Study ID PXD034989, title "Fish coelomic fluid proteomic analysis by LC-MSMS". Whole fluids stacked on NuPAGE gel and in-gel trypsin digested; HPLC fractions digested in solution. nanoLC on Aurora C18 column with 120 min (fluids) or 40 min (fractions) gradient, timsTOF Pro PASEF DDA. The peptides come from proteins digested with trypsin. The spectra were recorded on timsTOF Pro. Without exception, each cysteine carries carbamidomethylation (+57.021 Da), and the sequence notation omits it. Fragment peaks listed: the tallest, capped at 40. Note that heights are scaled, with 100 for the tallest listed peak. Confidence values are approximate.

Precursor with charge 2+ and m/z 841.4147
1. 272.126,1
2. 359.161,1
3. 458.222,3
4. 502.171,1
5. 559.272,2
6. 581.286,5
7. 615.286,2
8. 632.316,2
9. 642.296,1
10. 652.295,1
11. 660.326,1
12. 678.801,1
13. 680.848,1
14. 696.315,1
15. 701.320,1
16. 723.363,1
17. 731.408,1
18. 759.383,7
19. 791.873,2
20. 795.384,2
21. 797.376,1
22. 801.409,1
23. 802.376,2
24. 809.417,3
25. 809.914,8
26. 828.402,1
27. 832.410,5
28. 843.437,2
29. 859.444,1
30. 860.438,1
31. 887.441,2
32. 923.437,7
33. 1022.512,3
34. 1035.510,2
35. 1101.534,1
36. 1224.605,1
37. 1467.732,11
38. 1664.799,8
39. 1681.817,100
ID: VDKDTTVQVDMM[Oxidation]KR [uncertain] or VDKDTTVQVDM[Oxidation]MKR [uncertain]
These differ only in where the modification sits.
Peak identities under the best match: y4 = 581.286, y5 = 696.315, y6 = 795.384, y7 = 923.437, y8 = 1022.512, y10 = 1224.605, y12 = 1467.732, y13(2+) = 791.873, b4 = 458.222, b5 = 559.272, b6 = 660.326, b7 = 759.383, b8 = 887.441, b10 = 1101.534, y5-64 = 632.316, a8 = 859.444, parent-64(2+) = 809.417, parent-18(2+) = 832.410, parent = 1681.817